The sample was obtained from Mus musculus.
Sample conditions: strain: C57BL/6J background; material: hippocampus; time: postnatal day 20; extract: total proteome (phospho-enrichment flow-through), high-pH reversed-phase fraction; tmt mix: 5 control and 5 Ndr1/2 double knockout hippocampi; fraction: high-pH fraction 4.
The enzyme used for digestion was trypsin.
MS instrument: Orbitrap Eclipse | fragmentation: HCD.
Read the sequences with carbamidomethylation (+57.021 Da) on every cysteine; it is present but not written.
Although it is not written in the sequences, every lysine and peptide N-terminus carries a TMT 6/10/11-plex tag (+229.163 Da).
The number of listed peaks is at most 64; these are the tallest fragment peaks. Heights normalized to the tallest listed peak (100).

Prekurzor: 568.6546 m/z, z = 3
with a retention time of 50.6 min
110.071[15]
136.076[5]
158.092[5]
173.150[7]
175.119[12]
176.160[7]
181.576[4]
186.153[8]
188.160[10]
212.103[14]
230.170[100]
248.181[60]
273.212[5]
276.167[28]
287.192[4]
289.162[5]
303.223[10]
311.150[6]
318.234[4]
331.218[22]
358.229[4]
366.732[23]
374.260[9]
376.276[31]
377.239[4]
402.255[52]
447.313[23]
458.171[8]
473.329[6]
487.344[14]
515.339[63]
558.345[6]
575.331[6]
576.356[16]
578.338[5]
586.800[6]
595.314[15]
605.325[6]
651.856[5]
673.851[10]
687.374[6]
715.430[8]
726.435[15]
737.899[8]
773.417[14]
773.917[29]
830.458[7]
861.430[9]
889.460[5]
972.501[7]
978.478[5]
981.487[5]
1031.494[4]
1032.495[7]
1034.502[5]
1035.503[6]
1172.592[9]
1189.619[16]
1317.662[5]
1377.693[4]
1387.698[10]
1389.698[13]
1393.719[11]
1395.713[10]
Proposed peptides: {"TALPNMDREAK": "99%"}
Mods: only the fixed ones | Elemental formula: C67[13C]8H128N18[15N]2O22S | Monoisotopic mass: 1702.9442 Da | Bond coverage: 8 of 10 | Observed mass: 1702.942 Da
Annotation: 212.103 is int(PN), 230.170 is cleaved tag, 303.223 is a1, 331.218 is b1, 366.732 is y4 2+, 374.260 is a2, 376.276 is y1, 402.255 is b2, 447.313 is y2, 458.171 is int(PNMD), 487.344 is a3, 515.339 is b3, 558.345 is y3-H2O, 576.356 is y3, 586.800 is y8-NH3 2+, 595.314 is y8 2+, 651.856 is y9 2+, 687.374 is y10 2+, 715.430 is y4-NH3, 726.435 is b5, 830.458 is y5-NH3, 972.501 is b7, 1172.592 is y8-NH3, 1189.619 is y8